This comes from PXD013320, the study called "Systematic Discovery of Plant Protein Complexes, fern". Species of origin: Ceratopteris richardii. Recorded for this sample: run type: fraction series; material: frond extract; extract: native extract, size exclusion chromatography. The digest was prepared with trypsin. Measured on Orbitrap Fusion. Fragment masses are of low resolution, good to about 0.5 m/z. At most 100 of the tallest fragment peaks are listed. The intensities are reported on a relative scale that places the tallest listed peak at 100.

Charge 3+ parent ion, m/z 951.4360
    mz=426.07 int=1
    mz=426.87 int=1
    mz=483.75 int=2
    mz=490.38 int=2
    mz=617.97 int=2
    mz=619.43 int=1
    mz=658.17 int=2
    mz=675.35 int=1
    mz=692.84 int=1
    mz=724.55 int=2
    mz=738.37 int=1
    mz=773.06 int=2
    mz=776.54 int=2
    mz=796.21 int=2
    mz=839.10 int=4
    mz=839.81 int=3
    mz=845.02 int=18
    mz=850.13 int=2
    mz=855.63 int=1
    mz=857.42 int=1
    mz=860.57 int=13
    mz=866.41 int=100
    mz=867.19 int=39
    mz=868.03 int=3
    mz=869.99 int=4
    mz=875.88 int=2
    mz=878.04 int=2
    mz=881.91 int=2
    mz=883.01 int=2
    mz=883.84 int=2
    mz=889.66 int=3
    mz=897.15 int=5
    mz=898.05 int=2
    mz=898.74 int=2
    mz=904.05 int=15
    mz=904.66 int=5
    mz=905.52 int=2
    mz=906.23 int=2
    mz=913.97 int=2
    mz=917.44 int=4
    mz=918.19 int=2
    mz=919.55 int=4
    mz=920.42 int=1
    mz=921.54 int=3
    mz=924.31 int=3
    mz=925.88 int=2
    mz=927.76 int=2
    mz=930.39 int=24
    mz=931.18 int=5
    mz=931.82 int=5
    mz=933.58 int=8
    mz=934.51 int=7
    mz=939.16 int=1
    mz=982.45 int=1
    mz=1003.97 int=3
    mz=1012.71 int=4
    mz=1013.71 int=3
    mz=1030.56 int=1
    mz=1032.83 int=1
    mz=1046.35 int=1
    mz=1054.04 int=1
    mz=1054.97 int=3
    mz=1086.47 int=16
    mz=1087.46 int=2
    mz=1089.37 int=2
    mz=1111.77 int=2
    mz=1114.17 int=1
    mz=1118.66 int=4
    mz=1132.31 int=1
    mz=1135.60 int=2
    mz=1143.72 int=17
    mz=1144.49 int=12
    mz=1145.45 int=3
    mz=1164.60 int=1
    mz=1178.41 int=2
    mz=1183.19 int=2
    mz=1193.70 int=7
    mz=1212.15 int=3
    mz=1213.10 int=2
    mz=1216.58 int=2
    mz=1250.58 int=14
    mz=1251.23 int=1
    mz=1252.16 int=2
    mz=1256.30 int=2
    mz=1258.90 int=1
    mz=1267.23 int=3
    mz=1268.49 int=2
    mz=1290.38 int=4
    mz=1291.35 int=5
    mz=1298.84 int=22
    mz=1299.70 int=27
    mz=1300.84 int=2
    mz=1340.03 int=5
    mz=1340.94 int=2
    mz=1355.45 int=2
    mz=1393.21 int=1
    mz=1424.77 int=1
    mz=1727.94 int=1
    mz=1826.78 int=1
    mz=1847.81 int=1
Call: [Acetyl]-TLPNVDFTSHFGAYTEM[Oxidation]QHQLSDR, probability 0.98
Formula: C124H182N34O42S
Matched intensity: 37%
Protein: Beta-glucosidase (KP509_11G082200, A0A8T2TRM4)
Stretches of unproven order: P3-V5, S9-R24
Peaks accounted for:
mz,ion
866.41,y22+++ or y7-NH3+
904.05,y23+++
930.39,b8+
1012.71,y17++
1086.47,y18++
1143.72,y19++
1298.84,y22++